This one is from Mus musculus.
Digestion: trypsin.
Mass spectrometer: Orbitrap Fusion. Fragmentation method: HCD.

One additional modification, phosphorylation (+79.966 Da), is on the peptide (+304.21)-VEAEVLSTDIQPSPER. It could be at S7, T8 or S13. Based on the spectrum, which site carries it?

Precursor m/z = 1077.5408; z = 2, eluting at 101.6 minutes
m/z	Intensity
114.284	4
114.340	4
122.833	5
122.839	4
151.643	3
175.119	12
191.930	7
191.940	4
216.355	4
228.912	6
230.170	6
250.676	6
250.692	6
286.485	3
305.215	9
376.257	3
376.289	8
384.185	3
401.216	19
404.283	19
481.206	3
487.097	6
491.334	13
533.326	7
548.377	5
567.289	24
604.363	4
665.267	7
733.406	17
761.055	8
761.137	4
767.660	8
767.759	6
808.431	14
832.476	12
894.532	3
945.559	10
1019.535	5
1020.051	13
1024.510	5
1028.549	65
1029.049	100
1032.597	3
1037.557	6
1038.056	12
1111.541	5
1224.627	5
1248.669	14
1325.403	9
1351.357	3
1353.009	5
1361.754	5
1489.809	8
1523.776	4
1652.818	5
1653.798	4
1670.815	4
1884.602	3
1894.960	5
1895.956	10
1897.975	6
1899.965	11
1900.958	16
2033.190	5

Assigned site S13: (+304.21)-VEAEVLSTDIQPS(+79.97)PER. There is a fit between y5 at 665.267, b9 at 1248.669 and b11 at 1489.809 and S13, and none between y5 at 665.267, b9 at 1248.669 and b11 at 1489.809 and T8. For y5 at 665.267, b9 at 1248.669 and b11 at 1489.809, S13 gives a match and placement on S7 gives none.

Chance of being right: 0.99
Labelled peaks:
- 175.12: y1
- 401.22: y3
- 665.27: y5
- 404.28: b1
- 533.33: b2
- 604.36: b3
- 733.41: b4
- 832.48: b5
- 945.56: b6
- 1032.60: b7
- 1248.67: b9
- 1361.75: b10
- 1489.81: b11
- 384.19: y3-NH3
- 567.29: y5-H3PO4
- 808.43: y7-H3PO4
- 1024.51: y9-H3PO4
- 1111.54: y10-H3PO4
- 1224.63: y11-H3PO4
- 1523.78: y14-H3PO4
- 1652.82: y15-H3PO4
- 376.29: a1
- 1028.55: precursor-H3PO4++
- 305.22: intact tag
- 1029.05: precursor-H3PO4++ isotope